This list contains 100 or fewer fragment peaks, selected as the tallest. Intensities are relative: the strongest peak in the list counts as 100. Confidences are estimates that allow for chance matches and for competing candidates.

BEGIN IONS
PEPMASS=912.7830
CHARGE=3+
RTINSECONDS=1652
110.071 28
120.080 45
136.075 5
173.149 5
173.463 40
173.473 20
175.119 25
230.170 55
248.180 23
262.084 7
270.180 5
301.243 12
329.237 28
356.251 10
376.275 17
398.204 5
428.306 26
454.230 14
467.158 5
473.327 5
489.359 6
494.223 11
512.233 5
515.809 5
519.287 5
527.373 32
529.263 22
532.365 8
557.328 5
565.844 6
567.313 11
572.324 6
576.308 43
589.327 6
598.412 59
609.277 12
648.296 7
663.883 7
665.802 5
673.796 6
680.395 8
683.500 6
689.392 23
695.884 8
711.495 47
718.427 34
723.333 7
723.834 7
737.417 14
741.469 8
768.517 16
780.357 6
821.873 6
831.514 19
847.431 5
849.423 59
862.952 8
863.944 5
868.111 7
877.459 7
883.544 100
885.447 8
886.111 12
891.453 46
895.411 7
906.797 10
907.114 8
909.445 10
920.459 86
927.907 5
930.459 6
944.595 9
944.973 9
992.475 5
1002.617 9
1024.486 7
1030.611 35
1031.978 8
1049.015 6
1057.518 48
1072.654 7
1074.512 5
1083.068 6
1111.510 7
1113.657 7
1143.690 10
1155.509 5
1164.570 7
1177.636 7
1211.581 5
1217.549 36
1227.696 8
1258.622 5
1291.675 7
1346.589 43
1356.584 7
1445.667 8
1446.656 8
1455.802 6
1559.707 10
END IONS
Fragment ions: Imm-H at 110.071, Imm-F at 120.080, y1 at 175.119, tag ion at 230.170, int. M(ox)N at 262.084, int. VVA at 270.180, a1 at 301.243, b1 at 329.237, b2 at 428.306, int. GDFM(ox) at 467.158, y5 at 519.287, b3 at 527.373, y10++ at 529.263, y6 at 576.308, b4 at 598.412, y11++ at 609.277, y12++ at 673.796, a5 at 683.500, y7 at 689.392, b5 at 711.495, y13++ at 723.333, y13++ isotope at 723.834, b6 at 768.517, y14++ at 780.357, y8 at 849.423, b7 at 883.544, prec-CH4SO+++ at 891.453, prec-NH3+++ at 907.114, y9 at 920.459, a8 at 1002.617, b16++ at 1024.486, b8 at 1030.611, y10 at 1057.518, b9 at 1177.636, y11 at 1217.549, b10-CH4SO at 1227.696, y12 at 1346.589, y13 at 1445.667, b12-CH4SO at 1455.802, y14 at 1559.707
Plausible peptides: {"(tmt)-VVVAIGDFM(ox)NVEC(cam)HAC(cam)IGGTSVR": "99%"}
Modified residues: a TMT 6/10/11-plex tag on the N-terminus, oxidation on M9, carbamidomethylation on C13 and carbamidomethylation on C16
Chemical formula: C113[13C]4H191N32[15N]O36S3
Calculated mass: 2735.3396 Da
Mass error: -4.5 ppm
Bonds covered: 19 of 22
From protein: ATP-dependent RNA helicase eIF4A (CTHT_0067210, G0SGQ7)
Residues: 111-133
Protein's organism: Chaetomium thermophilum
Neutral mass: 2735.327 Da

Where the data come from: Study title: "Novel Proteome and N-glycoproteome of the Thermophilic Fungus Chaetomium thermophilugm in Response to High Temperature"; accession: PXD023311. Sample from Thermochaetoides thermophila. Experimental condition: strain: CGMCC 3.17990; material: mycelium; medium: CCM medium; time: 3 days growth; temperature: 30, 50 and 55 °C mixed in one TMT set; fraction: 10. The protein sample was treated with trypsin for digestion. The measurements used Q Exactive Plus as the mass spectrometer and HCD for fragmentation.